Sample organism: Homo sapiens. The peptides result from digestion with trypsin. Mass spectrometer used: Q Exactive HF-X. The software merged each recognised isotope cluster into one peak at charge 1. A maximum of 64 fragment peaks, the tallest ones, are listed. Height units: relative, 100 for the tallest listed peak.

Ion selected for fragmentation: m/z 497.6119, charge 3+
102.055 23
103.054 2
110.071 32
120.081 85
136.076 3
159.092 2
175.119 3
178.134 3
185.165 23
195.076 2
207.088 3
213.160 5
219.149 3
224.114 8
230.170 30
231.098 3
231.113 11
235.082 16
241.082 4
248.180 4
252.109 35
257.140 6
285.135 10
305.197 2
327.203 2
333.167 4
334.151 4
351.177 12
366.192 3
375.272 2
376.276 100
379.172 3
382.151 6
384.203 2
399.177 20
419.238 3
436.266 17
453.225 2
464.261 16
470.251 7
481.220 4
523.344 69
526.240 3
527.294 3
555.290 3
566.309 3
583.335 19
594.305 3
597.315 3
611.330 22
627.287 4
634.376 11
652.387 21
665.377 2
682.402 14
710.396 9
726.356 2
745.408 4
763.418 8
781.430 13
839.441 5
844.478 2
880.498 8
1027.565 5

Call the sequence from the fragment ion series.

Precursor neutral mass is 1489.814 Da (m/z 497.6119, charge state 3+).

y series, read from the C-terminus, starting from water plus a proton (19.018):
y1 376.276: +357.258 = K(+229.16)
y2 523.344: +147.068 = F
y3 652.387: +129.043 = E
y4 781.430: +129.043 = E
y5 880.498: +99.068 = V
y6 1027.565: +147.067 = F
Remainder from the last y ion to MH+: 463.26 = a gap that this step does not resolve

In the b series, reading runs from the N-terminus and begins at a proton (1.007):
b2 213.160: +212.153 = possibly L/I + V (order not shown)
b3 327.203: +114.043 = N
b4 464.261: +137.058 = H
b5 611.330: +147.069 = F
b6 710.396: +99.066 = V
b7 839.441: +129.045 = E
MH+ minus water minus the last b ion: 633.37 = a gap that this step does not resolve

These singly charged ions give only part of the sequence: [212.153 Da]NHFVEEFK(tmt).

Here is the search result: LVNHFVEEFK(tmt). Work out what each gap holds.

212.153 = LV (calculated 212.152)
Whole peptide: calculated 1489.813 Da, measured 1489.814.

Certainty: 99%
Assigned peaks: 102.06: imm. E, 110.07: imm. H, 120.08: imm. F, 185.17: a2+, 213.16: b2+, 224.11: NH-CO internal, 230.17: whole tag, 252.11: NH internal, 257.14: HF-CO internal, 285.14: HF internal, 327.20: b3+, 351.18: VNH internal, 376.28: y1+, 384.20: HFV internal, 399.18: NHF internal, 436.27: a4+, 464.26: b4+, 523.34: y2+, 583.34: a5+, 594.31: b5-NH3+, 611.33: b5+, 634.38: y3-H2O+, 652.39: y3+, 682.40: a6+, 710.40: b6+, 763.42: y4-H2O+, 781.43: y4+, 839.44: b7+, 880.50: y5+, 1027.57: y6+